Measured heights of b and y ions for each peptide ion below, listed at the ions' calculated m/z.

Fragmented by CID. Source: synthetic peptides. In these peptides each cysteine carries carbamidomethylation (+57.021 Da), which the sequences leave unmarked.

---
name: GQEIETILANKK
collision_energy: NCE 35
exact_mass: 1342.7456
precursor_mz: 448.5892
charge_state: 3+
mz: [147.113, 186.087, 195.129, 230.648, 275.208, 287.190, 315.130, 343.732, 389.251, 394.255, 428.214, 458.777, 460.288, 515.319, 557.257, 573.372, 579.840, 599.327, 643.869, 658.304, 686.456, 771.388, 787.504]
int: [8, 115, 3, 4, 3, 22, 29, 9, 17, 15, 18, 32, 32, 165, 7, 46, 1000, 16, 28, 8, 2, 5, 1]
label: ["y1", "b2", "y3++", "y4++", "y2", "y5++", "b3", "y6++", "y3", "y7++", "b4", "y8++", "y4", "y9++", "b5", "y5", "y10++", "b11++", "y11++", "b6", "y6", "b7", "y7"]

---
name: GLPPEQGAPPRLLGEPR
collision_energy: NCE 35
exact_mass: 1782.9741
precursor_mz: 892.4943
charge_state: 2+
mz: [268.166, 272.172, 365.218, 401.214, 458.236, 469.283, 494.261, 517.809, 550.796, 553.327, 571.320, 607.338, 622.320, 645.867, 679.341, 684.404, 692.391, 710.389, 750.378, 758.915, 805.438, 807.442, 840.505, 847.431, 863.984, 937.558, 944.484, 1034.611, 1100.585, 1105.648, 1162.669, 1213.669, 1290.728, 1326.753, 1383.774, 1419.770, 1512.817, 1516.823, 1609.870, 1613.876]
int: [4, 255, 3, 4, 24, 8, 9, 46, 4, 35, 21, 8, 22, 260, 13, 49, 17, 18, 68, 30, 27, 752, 29, 40, 70, 10, 6, 75, 23, 17, 22, 23, 4, 39, 52, 8, 1000, 23, 22, 1]
label: ["b3", "y2", "b4", "y3", "y4", "y8++", "b5", "y9++", "b11++", "y10++", "y5", "b12++", "b6", "y12++", "b7", "y6", "b14++", "y13++", "b8", "y14++", "b16++", "y15++", "y7", "b9", "y16++", "y8", "b10", "y9", "b11", "y10", "y11", "b12", "y12", "b13", "b14", "y13", "b15", "y14", "b16", "y15"]

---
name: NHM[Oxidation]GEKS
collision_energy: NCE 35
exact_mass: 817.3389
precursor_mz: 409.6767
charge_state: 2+
mz: [234.145, 252.109, 284.126, 293.108, 352.655, 357.155, 363.187, 399.145, 420.209, 456.166, 567.244, 585.209, 704.303, 713.304]
int: [143, 516, 17, 22, 440, 528, 45, 72, 119, 34, 562, 1000, 26, 132]
label: ["y2", "b2", "y5++", "b5++", "y6++", "b6++", "y3", "b3", "y4", "b4", "y5", "b5", "y6", "b6"]

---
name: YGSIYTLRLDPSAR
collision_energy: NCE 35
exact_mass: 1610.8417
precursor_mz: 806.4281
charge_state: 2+
mz: [246.156, 308.124, 333.188, 407.730, 421.208, 430.241, 464.272, 477.756, 514.796, 534.298, 545.268, 596.328, 640.338, 652.870, 658.352, 685.319, 696.386, 798.403, 814.453, 927.537, 954.504, 1028.585, 1067.588, 1182.615, 1191.648, 1279.668, 1366.700, 1391.764, 1437.737]
int: [5, 3, 2, 2, 2, 771, 2, 2, 2, 5, 5, 3, 4, 3, 10, 97, 8, 28, 5, 2, 16, 10, 6, 1000, 1, 2, 1, 1, 34]
label: ["y2", "b3", "y3", "y7++", "b4", "y4", "y8++", "b8++", "y9++", "b9++", "y5", "y10++", "b11++", "y11++", "y6", "b6", "y12++", "b7", "y7", "y8", "b8", "y9", "b9", "b10", "y10", "b11", "b12", "y12", "b13"]

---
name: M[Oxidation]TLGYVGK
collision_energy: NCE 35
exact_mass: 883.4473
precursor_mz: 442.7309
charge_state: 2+
mz: [147.113, 204.134, 249.090, 262.147, 303.203, 318.689, 362.174, 369.213, 419.196, 466.266, 523.287, 582.259, 636.372, 681.328, 737.419, 738.349]
int: [41, 317, 511, 4, 227, 52, 303, 4, 45, 101, 1000, 56, 851, 105, 115, 95]
label: ["y1", "y2", "b2", "y5++", "y3", "y6++", "b3", "y7++", "b4", "y4", "y5", "b5", "y6", "b6", "y7", "b7"]

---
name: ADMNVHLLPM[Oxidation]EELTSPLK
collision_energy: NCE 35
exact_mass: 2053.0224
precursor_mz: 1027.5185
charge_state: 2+
mz: [318.112, 357.250, 432.155, 444.282, 496.255, 531.223, 532.271, 545.329, 569.773, 634.294, 637.339, 658.413, 668.282, 755.357, 762.411, 781.366, 787.456, 811.945, 849.397, 868.966, 894.450, 897.924, 916.499, 934.486, 954.466, 991.503, 1063.534, 1138.538, 1160.587, 1267.581, 1273.671, 1386.755, 1396.624, 1509.708, 1523.814, 1610.755, 1622.882, 1697.787, 1736.925, 1794.840, 1907.924]
int: [4, 47, 26, 37, 11, 71, 27, 30, 6, 11, 21, 39, 197, 14, 193, 549, 42, 28, 40, 52, 802, 25, 34, 603, 50, 69, 28, 15, 1000, 29, 606, 247, 45, 34, 258, 18, 12, 51, 8, 3, 12]
label: ["b3", "y3", "b4", "y4", "b9++", "b5", "y9++", "y5", "b10++", "b11++", "y11++", "y6", "b6", "b13++", "y13++", "b7", "y7", "y14++", "b15++", "y15++", "b8", "b16++", "y8", "y16++", "b17++", "b9", "y9", "b10", "y10", "b11", "y11", "y12", "b12", "b13", "y13", "b14", "y14", "b15", "y15", "b16", "b17"]

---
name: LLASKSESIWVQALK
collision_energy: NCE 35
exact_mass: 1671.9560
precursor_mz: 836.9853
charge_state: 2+
mz: [260.197, 298.213, 331.234, 365.211, 385.245, 429.266, 459.293, 465.269, 513.340, 537.303, 558.308, 558.361, 600.372, 607.843, 644.867, 671.872, 688.383, 707.390, 723.901, 729.414, 744.440, 763.932, 780.443, 816.446, 857.524, 929.530, 944.556, 1073.599, 1115.609, 1160.631, 1214.678, 1288.726, 1342.737, 1375.758, 1413.774, 1446.795, 1526.858]
int: [22, 14, 55, 5, 66, 7, 112, 5, 99, 7, 160, 160, 86, 34, 126, 54, 240, 132, 521, 106, 344, 32, 159, 70, 92, 175, 282, 273, 114, 1000, 176, 111, 75, 70, 67, 75, 57]
label: ["y2", "b3", "y3", "b7++", "b4", "y7++", "y4", "b9++", "b5", "y9++", "b10++", "y5", "b6", "b11++", "y11++", "b12++", "y12++", "b13++", "y13++", "b7", "y6", "b14++", "y14++", "b8", "y7", "b9", "y8", "y9", "b10", "y10", "b11", "y11", "b12", "y12", "b13", "y13", "b14"]

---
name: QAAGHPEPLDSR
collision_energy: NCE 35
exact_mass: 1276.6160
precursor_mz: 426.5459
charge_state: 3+
mz: [175.119, 189.093, 200.103, 245.635, 262.151, 271.140, 294.161, 328.162, 346.162, 358.682, 377.178, 407.209, 451.230, 465.220, 475.738, 490.262, 504.249, 508.743, 539.767, 552.259, 575.286, 587.315, 691.316, 813.410]
int: [6, 7, 25, 1, 1000, 2, 548, 2, 66, 8, 459, 565, 5, 74, 31, 64, 425, 425, 255, 25, 32, 393, 4, 13]
label: ["y1", "y3++", "b2", "y4++", "y2", "b3", "y5++", "b4", "b7++", "y6++", "y3", "y7++", "b9++", "b5", "y8++", "y4", "y9++", "b10++", "y10++", "b11++", "y11++", "y5", "b7", "y7"]

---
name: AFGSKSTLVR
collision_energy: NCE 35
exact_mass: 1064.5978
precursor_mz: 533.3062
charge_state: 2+
mz: [175.119, 219.113, 246.134, 274.187, 276.134, 288.179, 289.650, 340.174, 352.227, 363.166, 387.271, 395.743, 396.716, 424.253, 488.319, 491.261, 497.788, 575.351, 578.293, 679.341, 703.446, 790.478, 792.425, 847.500, 891.493, 994.568]
int: [97, 139, 2, 60, 51, 2, 2, 2, 63, 95, 91, 90, 9, 1000, 232, 50, 493, 971, 49, 20, 347, 167, 65, 755, 141, 9]
label: ["y1", "b2", "b5++", "y2", "b3", "y5++", "b6++", "b7++", "y6++", "b4", "y3", "y7++", "b8++", "y8++", "y4", "b5", "y9++", "y5", "b6", "b7", "y6", "y7", "b8", "y8", "b9", "y9"]